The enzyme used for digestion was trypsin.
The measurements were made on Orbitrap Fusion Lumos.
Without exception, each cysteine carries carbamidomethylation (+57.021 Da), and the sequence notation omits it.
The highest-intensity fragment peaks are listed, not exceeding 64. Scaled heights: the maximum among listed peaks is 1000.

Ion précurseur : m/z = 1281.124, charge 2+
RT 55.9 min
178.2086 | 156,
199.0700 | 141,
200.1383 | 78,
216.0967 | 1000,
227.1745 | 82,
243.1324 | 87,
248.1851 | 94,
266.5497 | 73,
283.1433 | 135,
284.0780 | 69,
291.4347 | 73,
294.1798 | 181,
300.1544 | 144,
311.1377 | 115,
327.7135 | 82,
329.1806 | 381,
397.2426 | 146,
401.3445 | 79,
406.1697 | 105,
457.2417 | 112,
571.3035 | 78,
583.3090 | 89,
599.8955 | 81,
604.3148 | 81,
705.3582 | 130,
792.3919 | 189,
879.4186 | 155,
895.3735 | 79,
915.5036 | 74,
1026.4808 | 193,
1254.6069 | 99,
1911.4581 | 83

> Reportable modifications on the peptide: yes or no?
None to report.

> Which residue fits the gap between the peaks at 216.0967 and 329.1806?
The observed gap, 113.0839, agrees with the residue mass of leucine or isoleucine (L/I), 113.0841.

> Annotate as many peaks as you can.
{"y2+": 294.1798, "y3+": 457.2417, "y4+": 604.3148, "y5+": 705.3582, "y6+": 792.3919, "y7+": 879.4186, "y8+": 1026.4808, "b2+": 216.0967, "b3+": 329.1806, "b5+": 571.3035, "b2-NH3+": 199.0700, "int IL": 227.1745, "int LE": 243.1324, "int FY-CO": 283.1433, "int LEG": 300.1544, "int FY": 311.1377, "int YQN": 406.1697}

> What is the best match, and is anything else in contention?
TNILEGIEFYQNLFSSTFYFK [99%]